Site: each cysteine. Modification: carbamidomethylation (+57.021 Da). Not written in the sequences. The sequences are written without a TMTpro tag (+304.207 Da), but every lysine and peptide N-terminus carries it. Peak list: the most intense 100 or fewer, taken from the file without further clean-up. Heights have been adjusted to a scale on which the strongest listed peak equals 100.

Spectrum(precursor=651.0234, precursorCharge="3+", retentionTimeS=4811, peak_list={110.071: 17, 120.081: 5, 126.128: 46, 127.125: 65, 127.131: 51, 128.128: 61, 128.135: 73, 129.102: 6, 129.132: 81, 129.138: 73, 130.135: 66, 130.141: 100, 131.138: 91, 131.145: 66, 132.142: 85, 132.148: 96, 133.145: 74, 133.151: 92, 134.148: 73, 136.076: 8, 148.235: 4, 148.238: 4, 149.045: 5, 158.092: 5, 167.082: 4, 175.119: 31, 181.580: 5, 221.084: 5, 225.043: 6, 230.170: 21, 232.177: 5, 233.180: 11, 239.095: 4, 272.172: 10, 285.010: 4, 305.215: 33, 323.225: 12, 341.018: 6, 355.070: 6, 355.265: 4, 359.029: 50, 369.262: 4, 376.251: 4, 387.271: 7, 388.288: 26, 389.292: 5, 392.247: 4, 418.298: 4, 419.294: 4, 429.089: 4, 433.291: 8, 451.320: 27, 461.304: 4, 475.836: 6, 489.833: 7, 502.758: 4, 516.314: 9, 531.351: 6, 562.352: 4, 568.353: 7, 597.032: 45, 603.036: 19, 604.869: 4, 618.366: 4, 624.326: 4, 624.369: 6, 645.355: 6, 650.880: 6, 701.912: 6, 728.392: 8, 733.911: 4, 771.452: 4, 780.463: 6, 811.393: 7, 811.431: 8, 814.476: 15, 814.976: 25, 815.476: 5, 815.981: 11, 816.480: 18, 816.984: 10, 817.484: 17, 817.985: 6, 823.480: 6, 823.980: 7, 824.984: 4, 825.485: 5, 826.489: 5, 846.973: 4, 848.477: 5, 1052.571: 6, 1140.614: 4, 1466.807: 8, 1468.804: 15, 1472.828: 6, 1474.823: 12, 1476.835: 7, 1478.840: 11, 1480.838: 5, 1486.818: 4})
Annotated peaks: reporter (130.141); reporter (132.148); reporter (133.151); reporter (131.138); reporter (132.142); reporter (129.132); reporter (133.145); reporter (128.135); reporter (134.148); reporter (129.138); reporter (131.145); reporter (130.135); reporter (127.125); reporter (128.128); reporter (127.131); reporter (126.128); intact tag (305.215); y1 (175.119); y4 (516.314); b2++ (433.291); y6-CH4SO (728.392); b7-H3PO4 (1466.807); y3 (387.271); b3++ (489.833); b4-H3PO4++ (531.351); y5 (645.355); y1-NH3 (158.092); b5-H3PO4++ (604.869); parent-H3PO4+++ (618.366); b1++ (369.262); b7-H3PO4++ (733.911)
Assignment: KQIT(ph)M(ox)EELVR (90%)
Modifications: phosphorylation on T4 and oxidation on M5
Chemical formula: C69[13C]14H146N17[15N]4O27PS
Calculated mass: 1950.0506 Da
Mass error: -1.2 ppm
Matched intensity: 68%
Bonds covered: 7 of 9
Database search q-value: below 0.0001

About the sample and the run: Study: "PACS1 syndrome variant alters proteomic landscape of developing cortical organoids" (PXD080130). Organism of origin: Homo sapiens. Experimental condition: material: cortical organoids. The protease used was trypsin. Fragmentation: HCD; instrument: Orbitrap Fusion Lumos.